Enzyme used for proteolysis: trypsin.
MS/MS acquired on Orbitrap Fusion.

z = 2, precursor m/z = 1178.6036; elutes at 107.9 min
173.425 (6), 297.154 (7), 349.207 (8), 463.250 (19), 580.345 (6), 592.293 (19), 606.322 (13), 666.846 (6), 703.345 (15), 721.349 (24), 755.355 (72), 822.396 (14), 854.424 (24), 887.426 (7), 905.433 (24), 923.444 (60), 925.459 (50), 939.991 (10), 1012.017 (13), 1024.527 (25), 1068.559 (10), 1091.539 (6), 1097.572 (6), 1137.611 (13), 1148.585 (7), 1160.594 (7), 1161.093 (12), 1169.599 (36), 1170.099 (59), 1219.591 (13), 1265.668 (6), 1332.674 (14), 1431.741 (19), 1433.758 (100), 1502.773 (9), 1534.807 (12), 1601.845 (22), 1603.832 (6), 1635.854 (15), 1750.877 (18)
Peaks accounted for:
ion	m/z
PAQ internal	297.15
y3	349.21
y4	463.25
PAQIVA internal	580.35
y5	592.29
b6	606.32
b13^2	666.85
b7-18	703.35
b7	721.35
y6	755.36
b8	822.40
y7	854.42
b9-18	905.43
b9	923.44
y8	925.46
y17^2	939.99
y19^2	1012.02
y9	1024.53
y20^2	1068.56
b11	1091.54
y10	1137.61
prec-18^2	1169.60
prec-17^2	1170.10
b12	1219.59
y11	1265.67
b13	1332.67
b14	1431.74
y13	1433.76
b15	1502.77
y14	1534.81
b16	1601.85
y15	1635.85
y16	1750.88
Likeliest peptide: YGLGSKDTTPAQIVAVYENTTK
Probability: 0.99
Other possibilities: none in contention
Mods: none
Elemental formula: C104H166N26O36
Calculated monoisotopic mass: 2355.1958 Da
Error: -1.3 ppm
Measured neutral mass: 2355.193 Da